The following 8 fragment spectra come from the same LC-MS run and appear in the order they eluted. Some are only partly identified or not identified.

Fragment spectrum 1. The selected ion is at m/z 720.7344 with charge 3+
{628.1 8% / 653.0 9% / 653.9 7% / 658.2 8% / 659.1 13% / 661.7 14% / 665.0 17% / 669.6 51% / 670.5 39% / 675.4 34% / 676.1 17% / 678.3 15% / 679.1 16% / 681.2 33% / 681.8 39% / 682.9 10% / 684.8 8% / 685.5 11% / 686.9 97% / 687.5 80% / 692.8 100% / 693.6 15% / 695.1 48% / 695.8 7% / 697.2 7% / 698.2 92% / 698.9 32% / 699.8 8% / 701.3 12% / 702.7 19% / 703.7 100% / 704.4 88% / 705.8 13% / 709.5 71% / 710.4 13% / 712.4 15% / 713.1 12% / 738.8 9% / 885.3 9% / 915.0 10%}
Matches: no reliable match

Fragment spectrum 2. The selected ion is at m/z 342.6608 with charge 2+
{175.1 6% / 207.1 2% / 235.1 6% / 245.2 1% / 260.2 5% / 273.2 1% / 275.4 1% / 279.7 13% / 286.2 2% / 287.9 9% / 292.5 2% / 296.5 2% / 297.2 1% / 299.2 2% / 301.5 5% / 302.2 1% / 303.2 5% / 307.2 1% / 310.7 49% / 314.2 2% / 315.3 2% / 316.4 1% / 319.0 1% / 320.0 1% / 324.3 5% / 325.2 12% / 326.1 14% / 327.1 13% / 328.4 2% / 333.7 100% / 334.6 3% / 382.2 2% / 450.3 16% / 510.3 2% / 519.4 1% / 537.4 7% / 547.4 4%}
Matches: none found

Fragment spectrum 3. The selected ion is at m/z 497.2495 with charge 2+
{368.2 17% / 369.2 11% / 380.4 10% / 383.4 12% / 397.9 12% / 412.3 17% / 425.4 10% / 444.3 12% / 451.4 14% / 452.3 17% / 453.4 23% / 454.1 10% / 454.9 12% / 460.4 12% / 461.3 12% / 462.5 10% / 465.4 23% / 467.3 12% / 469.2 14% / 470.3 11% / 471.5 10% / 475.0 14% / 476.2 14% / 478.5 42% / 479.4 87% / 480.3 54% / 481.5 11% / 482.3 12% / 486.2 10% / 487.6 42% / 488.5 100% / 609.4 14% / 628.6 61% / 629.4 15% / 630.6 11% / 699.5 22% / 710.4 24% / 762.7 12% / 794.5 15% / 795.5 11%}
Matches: {"LGLTDEAM[Oxidation]K": "more likely than not"}
Explained peaks: 482.3 b5-H2O | 488.5 precursor-H2O^2+ | 609.4 y5 | 710.4 y6

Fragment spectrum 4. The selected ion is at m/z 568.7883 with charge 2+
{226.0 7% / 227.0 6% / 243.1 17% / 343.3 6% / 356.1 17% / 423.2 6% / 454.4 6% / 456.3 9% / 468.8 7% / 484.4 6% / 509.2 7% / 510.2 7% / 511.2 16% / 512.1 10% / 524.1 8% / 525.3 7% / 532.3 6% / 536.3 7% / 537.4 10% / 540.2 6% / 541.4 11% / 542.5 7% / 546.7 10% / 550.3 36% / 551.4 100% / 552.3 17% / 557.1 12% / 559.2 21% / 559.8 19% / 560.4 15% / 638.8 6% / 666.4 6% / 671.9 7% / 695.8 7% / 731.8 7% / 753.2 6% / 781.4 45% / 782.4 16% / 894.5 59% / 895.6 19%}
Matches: {"NQIDTYNIR": "more likely than not"}
Explained peaks: 226.0 b2-NH3 | 243.1 b2 | 356.1 b3 | 559.8 precursor-H2O^2+ | 666.4 y5 | 781.4 y6 | 782.4 y6 isotope | 894.5 y7 | 895.6 y7 isotope

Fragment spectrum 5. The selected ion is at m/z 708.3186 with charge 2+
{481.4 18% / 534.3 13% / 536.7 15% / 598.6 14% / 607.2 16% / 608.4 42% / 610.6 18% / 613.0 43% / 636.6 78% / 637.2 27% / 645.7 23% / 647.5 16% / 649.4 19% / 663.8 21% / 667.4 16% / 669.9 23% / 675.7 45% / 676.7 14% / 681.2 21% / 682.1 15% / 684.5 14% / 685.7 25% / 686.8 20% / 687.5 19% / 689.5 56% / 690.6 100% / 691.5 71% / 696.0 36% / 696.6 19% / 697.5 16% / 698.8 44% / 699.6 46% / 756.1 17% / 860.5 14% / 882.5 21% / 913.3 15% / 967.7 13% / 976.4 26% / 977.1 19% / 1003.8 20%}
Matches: no peptide assigned

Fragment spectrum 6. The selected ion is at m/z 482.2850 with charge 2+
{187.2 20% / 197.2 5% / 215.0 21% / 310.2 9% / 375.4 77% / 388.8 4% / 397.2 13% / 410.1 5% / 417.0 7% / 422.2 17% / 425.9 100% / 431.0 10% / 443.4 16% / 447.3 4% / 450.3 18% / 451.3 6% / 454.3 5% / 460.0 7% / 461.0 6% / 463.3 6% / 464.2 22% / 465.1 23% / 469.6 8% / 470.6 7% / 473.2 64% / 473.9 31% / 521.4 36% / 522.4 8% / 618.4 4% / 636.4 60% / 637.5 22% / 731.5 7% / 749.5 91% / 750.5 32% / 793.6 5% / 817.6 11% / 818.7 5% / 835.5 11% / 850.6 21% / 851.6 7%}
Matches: {"ITLDAFRK": "highly likely"}
Calculated mass: 962.5549 Da
Taxon: Butyrivibrio fibrisolvens
Residues whose order the peaks leave open: F6-R7
Explained peaks: 187.2 a2 | 197.2 b2-H2O | 375.4 y6^2+ | 425.9 y7^2+ | 443.4 b4 | 450.3 y3 | 451.3 y3 isotope | 473.2 precursor-H2O^2+ | 521.4 y4 | 522.4 y4 isotope | 618.4 y5-H2O | 636.4 y5 | 637.5 y5 isotope | 731.5 y6-H2O | 749.5 y6 | 750.5 y6 isotope | 817.6 b7 | 818.7 b7 isotope | 850.6 y7 | 851.6 y7 isotope

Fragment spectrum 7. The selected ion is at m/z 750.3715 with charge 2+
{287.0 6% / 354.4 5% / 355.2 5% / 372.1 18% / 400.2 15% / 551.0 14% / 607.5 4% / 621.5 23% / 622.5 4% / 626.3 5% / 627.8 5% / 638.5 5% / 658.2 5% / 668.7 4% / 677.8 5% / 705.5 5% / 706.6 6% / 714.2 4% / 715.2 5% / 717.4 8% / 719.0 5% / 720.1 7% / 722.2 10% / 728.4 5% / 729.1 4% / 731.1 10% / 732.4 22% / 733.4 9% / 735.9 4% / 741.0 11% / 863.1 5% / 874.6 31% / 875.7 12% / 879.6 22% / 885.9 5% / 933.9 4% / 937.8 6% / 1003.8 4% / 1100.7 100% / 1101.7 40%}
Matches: {"GDNIPEPGIPESFK": "highly likely"}
Calculated mass: 1498.7304 Da
Taxon: Roseburia intestinalis
Residues whose order the peaks leave open: D2-N3, P5-E6, P7-K14
Explained peaks: 287.0 b3 | 372.1 a4 | 400.2 b4 | 551.0 y10^2+ | 626.3 b6 | 705.5 b7-H2O | 722.2 y13^2+ | 874.6 y8 | 875.7 y8 isotope | 1100.7 y10 | 1101.7 y10 isotope

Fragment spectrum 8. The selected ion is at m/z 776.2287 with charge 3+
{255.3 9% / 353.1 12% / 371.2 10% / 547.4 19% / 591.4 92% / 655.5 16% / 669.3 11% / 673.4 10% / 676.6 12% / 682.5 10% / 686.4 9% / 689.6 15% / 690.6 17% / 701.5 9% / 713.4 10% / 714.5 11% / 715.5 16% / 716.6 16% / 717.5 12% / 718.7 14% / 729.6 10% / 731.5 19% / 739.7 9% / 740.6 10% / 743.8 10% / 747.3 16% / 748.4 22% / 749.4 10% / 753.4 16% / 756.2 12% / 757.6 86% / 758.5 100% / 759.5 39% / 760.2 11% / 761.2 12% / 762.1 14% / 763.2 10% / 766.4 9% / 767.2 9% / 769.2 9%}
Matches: no peptide assigned

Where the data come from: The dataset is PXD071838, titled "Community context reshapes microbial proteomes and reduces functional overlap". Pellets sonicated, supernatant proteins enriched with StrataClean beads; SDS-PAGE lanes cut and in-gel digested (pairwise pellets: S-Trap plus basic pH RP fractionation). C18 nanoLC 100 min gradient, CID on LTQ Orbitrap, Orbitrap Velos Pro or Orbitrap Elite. Digestion of the proteins employed trypsin. Fragmentation: CID. MS2 resolution: low (0.5 m/z tolerance).